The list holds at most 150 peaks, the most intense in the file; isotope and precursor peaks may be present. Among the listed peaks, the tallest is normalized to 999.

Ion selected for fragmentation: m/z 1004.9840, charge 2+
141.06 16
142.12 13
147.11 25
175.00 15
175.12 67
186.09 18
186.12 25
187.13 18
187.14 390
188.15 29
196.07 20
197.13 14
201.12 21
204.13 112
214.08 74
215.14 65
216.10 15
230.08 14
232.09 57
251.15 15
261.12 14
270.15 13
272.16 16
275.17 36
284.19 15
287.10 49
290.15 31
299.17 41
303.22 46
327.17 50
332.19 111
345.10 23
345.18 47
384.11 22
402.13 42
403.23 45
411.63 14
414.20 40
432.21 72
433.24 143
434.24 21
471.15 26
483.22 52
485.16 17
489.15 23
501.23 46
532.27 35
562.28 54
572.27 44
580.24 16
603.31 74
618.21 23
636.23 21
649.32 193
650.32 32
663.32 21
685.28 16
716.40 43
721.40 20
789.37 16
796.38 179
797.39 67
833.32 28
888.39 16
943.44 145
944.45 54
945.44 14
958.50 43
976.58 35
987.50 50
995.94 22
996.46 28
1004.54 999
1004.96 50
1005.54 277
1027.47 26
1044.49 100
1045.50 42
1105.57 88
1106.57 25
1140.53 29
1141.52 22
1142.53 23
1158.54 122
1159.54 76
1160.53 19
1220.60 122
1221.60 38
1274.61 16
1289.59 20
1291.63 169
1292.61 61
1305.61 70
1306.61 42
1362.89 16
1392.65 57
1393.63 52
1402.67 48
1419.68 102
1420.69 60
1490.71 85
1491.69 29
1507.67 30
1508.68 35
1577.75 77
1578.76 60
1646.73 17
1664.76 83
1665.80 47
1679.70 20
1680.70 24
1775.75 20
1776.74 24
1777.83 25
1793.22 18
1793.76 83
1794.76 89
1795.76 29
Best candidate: [+57.0215]-SSLSSAQADFNQLAELDR
Conf.: 0.70
Alternative assignments: another sequence or form (confidence 0.30)
Peak annotations: 175.12 [y1] | 290.15 [y2] | 403.23 [y3] | 532.27 [y4] | 603.31 [y5] | 716.40 [y6] | 958.50 [y8] | 1105.57 [y9] | 1220.60 [y10] | 1291.63 [y11] | 1419.68 [y12] | 1490.71 [y13] | 1577.75 [y14] | 232.09 [b2] | 345.18 [b3] | 432.21 [b4] | 789.37 [b8] | 1274.61 [y11-NH3] | 1402.67 [y12-NH3] | 214.08 [b2-H2O] | 327.17 [b3-H2O] | 414.20 [b4-H2O] | 501.23 [b5-H2O] | 572.27 [b6-H2O] | 1106.57 [y9 M+1] | 1221.60 [y10 M+1] | 1420.69 [y12 M+1] | 1578.76 [y14 M+1]

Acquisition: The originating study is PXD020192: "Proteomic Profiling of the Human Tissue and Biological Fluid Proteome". Sample: Homo sapiens. Experimental condition: material: medulla oblongata; clinical group: normal. For digestion, trypsin was used. The spectra come from Q Exactive HF, and fragmentation was by HCD.